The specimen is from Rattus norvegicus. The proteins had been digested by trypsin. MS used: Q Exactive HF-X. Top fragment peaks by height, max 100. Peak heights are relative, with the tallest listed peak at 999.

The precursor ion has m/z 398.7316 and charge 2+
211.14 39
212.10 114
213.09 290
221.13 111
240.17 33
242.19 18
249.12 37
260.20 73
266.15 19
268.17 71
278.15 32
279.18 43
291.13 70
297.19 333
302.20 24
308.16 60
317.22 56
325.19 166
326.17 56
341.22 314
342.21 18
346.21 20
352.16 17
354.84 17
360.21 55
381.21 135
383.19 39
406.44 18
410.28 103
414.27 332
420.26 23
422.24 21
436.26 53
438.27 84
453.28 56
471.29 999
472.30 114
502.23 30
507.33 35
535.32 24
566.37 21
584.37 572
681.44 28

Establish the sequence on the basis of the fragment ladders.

Precursor at m/z 398.7316 and 2+, hence neutral mass 795.449 Da.

y series read C-terminus first; origin at water plus a proton (19.018):
y2 260.20: +241.18 = a gap consistent with K + L/I
y3 317.22: +57.02 = G
y4 414.27: +97.05 = P
y5 471.29: +57.02 = G
y6 584.37: +113.08 = L/I
y7 681.44: +97.07 = P
Between the last y ion and the whole peptide (MH+): 115.02 = D

With a proton (1.007) as the starting point, the b ladder from the N-terminus reads:
b2 213.09: +212.08 = a gap consistent with D + P
b3 326.17: +113.08 = L/I
b4 383.19: +57.02 = G

Result: DPLGPG<gap 241.18>, incomplete where a mass is shown. L is written for L/I.

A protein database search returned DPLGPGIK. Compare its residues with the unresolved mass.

IK accounts for the 241.18 gap (calc. 241.179).
The peptide's calculated mass is 795.449 Da.

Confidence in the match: 99%
Labelled peaks: 260.20 (y2 +IK); 317.22 (y3 +G); 414.27 (y4 +P); 471.29 (y5 +G); 584.37 (y6 +L); 681.44 (y7 +P); 341.22 (y7^2+); 213.09 (b2 +DP); 326.17 (b3 +L); 383.19 (b4 +G); 308.16 (b3-H2O); 325.19 (int. LGPG); 422.24 (int. PLGPG)